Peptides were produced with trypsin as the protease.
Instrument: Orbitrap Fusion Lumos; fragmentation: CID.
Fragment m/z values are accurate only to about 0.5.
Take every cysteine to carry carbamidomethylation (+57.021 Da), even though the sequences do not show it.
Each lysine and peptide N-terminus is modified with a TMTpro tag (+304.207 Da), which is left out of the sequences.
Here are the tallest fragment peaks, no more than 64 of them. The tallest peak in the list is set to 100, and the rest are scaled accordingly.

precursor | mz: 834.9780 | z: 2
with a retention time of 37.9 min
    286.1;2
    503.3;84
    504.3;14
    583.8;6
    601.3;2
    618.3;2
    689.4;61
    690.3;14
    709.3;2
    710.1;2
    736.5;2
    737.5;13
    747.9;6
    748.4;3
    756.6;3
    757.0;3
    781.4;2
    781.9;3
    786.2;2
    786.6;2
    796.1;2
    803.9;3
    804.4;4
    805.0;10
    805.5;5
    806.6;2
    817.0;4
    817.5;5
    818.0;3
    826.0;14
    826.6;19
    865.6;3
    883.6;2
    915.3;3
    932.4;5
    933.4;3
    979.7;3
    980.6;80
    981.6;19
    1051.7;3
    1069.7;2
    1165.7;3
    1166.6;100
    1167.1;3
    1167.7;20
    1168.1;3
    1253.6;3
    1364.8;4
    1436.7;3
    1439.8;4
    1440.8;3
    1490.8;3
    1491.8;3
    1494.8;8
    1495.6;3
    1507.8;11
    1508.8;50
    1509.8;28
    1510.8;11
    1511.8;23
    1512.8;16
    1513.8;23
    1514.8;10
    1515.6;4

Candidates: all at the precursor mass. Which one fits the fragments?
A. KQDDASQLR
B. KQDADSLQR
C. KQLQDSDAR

B, that is, KQDADSLQR. Matched b and y ion counts: 12 for A, 14 for B and 6 for C.

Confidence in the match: 99%
Marked peaks:
| m/z | ion |
|---|---|
| 503.3 | y(4) |
| 618.3 | y(5) |
| 689.4 | y(6) |
| 804.4 | y(7) |
| 932.4 | y(8) |
| 737.5 | b(1) |
| 865.6 | b(2) |
| 980.6 | b(3) |
| 1051.7 | b(4) |
| 1166.6 | b(5) |
| 1253.6 | b(6) |
| 1494.8 | b(8) |
| 286.1 | y(2)-NH3 |
| 601.3 | y(5)-NH3 |
| 786.2 | y(7)-H2O |
| 915.3 | y(8)-NH3 |
| 826.0 | precursor-H2O^2+ |
| 504.3 | y(4) 13C |
| 690.3 | y(6) 13C |
| 933.4 | y(8) 13C |
| 981.6 | b(3) 13C |
| 1495.6 | b(8) 13C |